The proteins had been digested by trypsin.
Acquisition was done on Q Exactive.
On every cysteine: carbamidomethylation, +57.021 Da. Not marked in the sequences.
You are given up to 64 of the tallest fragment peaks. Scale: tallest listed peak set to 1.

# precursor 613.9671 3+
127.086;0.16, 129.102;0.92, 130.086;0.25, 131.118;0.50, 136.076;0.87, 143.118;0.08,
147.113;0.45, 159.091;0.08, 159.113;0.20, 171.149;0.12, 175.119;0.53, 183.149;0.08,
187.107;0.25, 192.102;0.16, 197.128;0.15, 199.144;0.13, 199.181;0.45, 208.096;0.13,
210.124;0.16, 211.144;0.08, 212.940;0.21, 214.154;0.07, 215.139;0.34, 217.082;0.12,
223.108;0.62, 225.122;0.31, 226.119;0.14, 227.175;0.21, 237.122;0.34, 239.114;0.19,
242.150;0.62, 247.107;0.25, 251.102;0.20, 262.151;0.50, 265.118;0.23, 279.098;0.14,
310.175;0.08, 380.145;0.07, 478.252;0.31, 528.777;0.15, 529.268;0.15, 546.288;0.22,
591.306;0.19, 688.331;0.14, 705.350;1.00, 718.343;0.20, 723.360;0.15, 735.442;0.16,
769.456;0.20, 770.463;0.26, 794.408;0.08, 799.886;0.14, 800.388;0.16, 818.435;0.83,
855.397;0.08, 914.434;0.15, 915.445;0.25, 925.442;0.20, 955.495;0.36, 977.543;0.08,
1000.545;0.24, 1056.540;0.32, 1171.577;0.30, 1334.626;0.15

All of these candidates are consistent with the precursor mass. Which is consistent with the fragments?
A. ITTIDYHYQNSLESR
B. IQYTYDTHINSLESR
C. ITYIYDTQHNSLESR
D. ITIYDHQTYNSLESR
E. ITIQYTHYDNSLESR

Answer: B
b and y ions with a match: 5 for A, 14 for B, 5 for C, 5 for D and 5 for E.

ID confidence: 99%
Ion assignments: [(136.076, "imm(Y)"), (175.119, "y1"), (214.154, "a2"), (217.082, "int DT"), (225.122, "b2-17"), (237.122, "int YT-28"), (239.114, "int TH"), (242.150, "b2"), (247.107, "int YT-18"), (251.102, "int YD-28"), (262.151, "y2"), (265.118, "int YT"), (279.098, "int YD"), (380.145, "int TYD"), (478.252, "y8^2"), (528.777, "y9^2"), (591.306, "y5"), (688.331, "y6-17"), (705.350, "y6"), (718.343, "y12^2"), (799.886, "y13^2"), (800.388, "y13^2 isotope"), (818.435, "y7"), (855.397, "y14-17^2"), (955.495, "y8"), (1056.540, "y9"), (1171.577, "y10"), (1334.626, "y11")]